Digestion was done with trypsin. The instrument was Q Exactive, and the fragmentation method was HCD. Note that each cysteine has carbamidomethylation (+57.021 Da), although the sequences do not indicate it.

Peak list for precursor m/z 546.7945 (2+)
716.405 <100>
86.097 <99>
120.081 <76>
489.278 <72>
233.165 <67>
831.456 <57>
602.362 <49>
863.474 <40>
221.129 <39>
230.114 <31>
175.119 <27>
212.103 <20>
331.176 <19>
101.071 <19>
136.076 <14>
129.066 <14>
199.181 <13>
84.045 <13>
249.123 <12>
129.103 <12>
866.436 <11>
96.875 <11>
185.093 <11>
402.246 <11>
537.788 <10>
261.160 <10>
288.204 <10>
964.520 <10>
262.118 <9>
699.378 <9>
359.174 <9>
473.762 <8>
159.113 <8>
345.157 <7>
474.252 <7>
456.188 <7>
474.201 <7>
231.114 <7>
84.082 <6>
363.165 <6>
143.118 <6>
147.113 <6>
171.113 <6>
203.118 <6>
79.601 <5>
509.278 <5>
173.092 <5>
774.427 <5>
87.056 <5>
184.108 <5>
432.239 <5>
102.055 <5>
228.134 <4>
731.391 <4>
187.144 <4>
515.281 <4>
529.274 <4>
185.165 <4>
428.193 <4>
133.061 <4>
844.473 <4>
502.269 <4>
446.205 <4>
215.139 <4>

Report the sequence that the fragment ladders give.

The 2+ precursor ion, m/z 546.7945, has neutral mass 1091.574 Da.

y series (read from the C-terminus; start 19.018, water plus a proton):
y1 175.119: +156.101 = R
y2 288.204: +113.085 = L/I
y3 402.246: +114.042 = N
y4 489.278: +87.032 = S
y5 602.362: +113.084 = L/I
y6 716.405: +114.043 = N
y7 863.474: +147.069 = F
y8 964.520: +101.046 = T
The last y ion falls 128.06 short of MH+, which corresponds to a gap that fits Q, or A + G (order open)

Take a proton (1.007) as the start and read the b series from the N-terminus:
b 129.066: +128.059 = a gap that fits Q, or A + G (order open)
b 230.114: +101.048 = T

Result: [128.059 Da]TFNLSNLR, incomplete where a mass is shown. Each L may be isoleucine.

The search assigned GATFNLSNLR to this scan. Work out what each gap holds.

- GA: calculated 128.059, observed 128.059
Peptide mass: 1091.572 Da (calculated).

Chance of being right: 99%
Annotation: 175.119 -> y1 +R | 288.204 -> y2 +L | 402.246 -> y3 +N | 489.278 -> y4 +S | 602.362 -> y5 +L | 716.405 -> y6 +N | 863.474 -> y7 +F | 432.239 -> y7^2+ | 964.520 -> y8 +T | 129.066 -> b2 +GA | 230.114 -> b3 +T | 699.378 -> y6-NH3 | 473.762 -> y8-H2O^2+ | 474.252 -> y8-NH3^2+ | 509.278 -> y9-H2O^2+ | 212.103 -> b3-H2O | 359.174 -> b4-H2O | 474.201 -> b5-NH3 | 101.071 -> a2 | 537.788 -> precursor-H2O^2+ | 173.092 -> int. AT | 221.129 -> int. TF-CO | 228.134 -> int. NL | 231.114 -> int. TF-H2O | 249.123 -> int. TF | 262.118 -> int. FN | 345.157 -> int. TFN-H2O | 363.165 -> int. TFN | 86.097 -> imm. L/I | 87.056 -> imm. N | 120.081 -> imm. F